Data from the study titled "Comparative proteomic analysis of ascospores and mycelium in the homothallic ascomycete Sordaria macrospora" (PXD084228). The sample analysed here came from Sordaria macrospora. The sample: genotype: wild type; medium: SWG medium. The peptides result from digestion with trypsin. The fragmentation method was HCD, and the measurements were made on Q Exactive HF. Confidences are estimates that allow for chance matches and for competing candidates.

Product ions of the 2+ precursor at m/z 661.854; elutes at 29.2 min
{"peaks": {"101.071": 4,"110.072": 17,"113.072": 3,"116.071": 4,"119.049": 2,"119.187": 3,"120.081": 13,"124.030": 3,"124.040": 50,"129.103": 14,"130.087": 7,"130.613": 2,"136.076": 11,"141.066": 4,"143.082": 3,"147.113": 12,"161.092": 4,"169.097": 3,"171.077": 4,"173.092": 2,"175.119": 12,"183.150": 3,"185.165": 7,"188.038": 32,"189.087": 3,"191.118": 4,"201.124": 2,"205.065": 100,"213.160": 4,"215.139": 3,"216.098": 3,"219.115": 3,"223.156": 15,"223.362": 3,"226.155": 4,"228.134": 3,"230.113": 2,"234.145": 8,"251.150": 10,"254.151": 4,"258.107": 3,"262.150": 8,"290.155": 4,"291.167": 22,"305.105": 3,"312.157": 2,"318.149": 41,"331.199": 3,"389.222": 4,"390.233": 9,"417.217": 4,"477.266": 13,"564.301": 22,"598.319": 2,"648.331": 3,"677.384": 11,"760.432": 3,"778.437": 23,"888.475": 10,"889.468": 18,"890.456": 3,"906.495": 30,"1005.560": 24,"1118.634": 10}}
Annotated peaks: 147.113 is y1 +K, 234.145 is y2 +S, 291.167 is y3 +G, 390.233 is y4 +V, 477.266 is y5 +S, 564.301 is y6 +S, 677.384 is y7 +L, 778.437 is y8 +T, 906.495 is y9 +Q, 1005.560 is y10 +V, 1118.634 is y11 +I, 205.065 is b2 +GM[Oxidation], 318.149 is b3 +I, 417.217 is b4 +V, 129.103 is y1-H2O, 130.087 is y1-NH3, 888.475 is y9-H2O, 889.468 is y9-NH3, 141.066 is b2-CH4SO, 254.151 is b3-CH4SO, 290.155 is a3, 389.222 is a4, 185.165 is int(IV-CO), 201.124 is int(LS), 213.160 is int(IV), 215.139 is int(TL), 228.134 is int(VQ), 230.113 is int(QT), 101.071 is imm Q
Candidate sequences:
1) GM[Oxidation]IVQTLSSVGSK: 0.99
Modified residues: oxidation on M2
Intensity explained: 63%
Protein: N-acetyltransferase domain-containing protein (SMACR_01258, A0A8S8ZUM6)
Taxon: Sordaria macrospora
Neutral mass: 1321.693 Da
Residues whose order the peaks leave open: G1-M2